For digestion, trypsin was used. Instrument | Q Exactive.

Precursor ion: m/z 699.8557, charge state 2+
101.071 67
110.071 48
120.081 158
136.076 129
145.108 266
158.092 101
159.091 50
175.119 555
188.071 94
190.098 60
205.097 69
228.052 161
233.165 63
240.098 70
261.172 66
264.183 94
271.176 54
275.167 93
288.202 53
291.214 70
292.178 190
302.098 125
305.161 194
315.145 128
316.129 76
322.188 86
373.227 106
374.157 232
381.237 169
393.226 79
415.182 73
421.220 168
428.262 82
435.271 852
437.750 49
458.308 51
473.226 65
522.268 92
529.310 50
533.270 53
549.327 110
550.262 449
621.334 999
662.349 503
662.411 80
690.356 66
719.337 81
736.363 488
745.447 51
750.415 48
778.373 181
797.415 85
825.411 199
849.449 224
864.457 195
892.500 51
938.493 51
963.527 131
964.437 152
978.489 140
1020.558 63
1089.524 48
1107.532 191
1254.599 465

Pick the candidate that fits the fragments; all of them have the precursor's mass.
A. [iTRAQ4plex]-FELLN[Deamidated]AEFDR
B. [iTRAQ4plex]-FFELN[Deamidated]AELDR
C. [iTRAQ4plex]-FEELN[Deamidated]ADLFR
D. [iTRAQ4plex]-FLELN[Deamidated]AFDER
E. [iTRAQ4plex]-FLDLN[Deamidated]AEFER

Option: C; peptide: [iTRAQ4plex]-FEELN[Deamidated]ADLFR.

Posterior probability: 0.99
What each peak is:
120.08: immonium F
145.11: intact tag
158.09: y1-NH3
175.12: y1
264.18: a1
292.18: b1
302.10: int N[Deamidated]AD
305.16: y2-NH3
322.19: y2
393.23: a2
415.18: int LN[Deamidated]AD
421.22: b2
435.27: y3
522.27: a3
533.27: y4-NH3
550.26: b3
621.33: y5
719.34: y6-NH3
736.36: y6
778.37: b5
849.45: y7
964.44: b7
978.49: y8
1089.52: y9-H2O
1107.53: y9